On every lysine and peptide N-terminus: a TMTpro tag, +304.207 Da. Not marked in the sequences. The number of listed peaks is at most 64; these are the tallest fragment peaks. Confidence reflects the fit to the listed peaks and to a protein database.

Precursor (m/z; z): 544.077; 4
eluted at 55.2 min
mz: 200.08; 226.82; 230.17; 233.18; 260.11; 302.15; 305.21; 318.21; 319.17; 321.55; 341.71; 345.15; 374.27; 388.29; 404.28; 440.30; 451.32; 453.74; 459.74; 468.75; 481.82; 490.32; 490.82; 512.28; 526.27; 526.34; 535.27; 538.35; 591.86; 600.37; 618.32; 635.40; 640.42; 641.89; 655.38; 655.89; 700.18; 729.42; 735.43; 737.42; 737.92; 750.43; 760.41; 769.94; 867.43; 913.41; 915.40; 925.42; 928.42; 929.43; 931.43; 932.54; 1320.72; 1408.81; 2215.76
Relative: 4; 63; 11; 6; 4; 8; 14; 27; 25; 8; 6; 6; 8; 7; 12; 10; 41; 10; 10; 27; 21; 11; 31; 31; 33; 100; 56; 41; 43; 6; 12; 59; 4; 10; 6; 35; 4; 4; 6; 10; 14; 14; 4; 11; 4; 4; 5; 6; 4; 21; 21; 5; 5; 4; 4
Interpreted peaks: 260.11 (MQ internal); 305.21 (whole tag); 318.21 (y3^2+); 440.30 (b3^2+); 451.32 (y1); 481.82 (b4-H2O^2+); 490.82 (b4^2+); 526.34 (b5^2+); 538.35 (y2); 591.86 (b6^2+); 635.40 (y3); 655.89 (b7^2+); 750.43 (y4); 769.94 (b9^2+)
Interpretation: AKATAMQIDPSK
Posterior probability: 99%
Monoisotopic mass: 2172.2758 Da; Share of listed intensity explained: 47%; Bond coverage: 9 of 11; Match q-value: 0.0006; From protein: Probable lipoprotein (lemA, Q6MNN7); Organism: Bdellovibrio bacteriovorus; Precursor neutral mass: 2172.279 Da; Residues the ladder does not order: A1-A3

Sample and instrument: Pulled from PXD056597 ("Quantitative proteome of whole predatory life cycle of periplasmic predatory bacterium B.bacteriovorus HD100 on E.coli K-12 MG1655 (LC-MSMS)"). The sample derives from Bdellovibrio bacteriovorus HD100. Experimental condition: strain: HD100 and K-12 MG1655; material: cell pellet; genotype: wild type; medium: Ca/HEPES buffer. Enzyme used for proteolysis: trypsin. Note that the instrument was Orbitrap Fusion Lumos.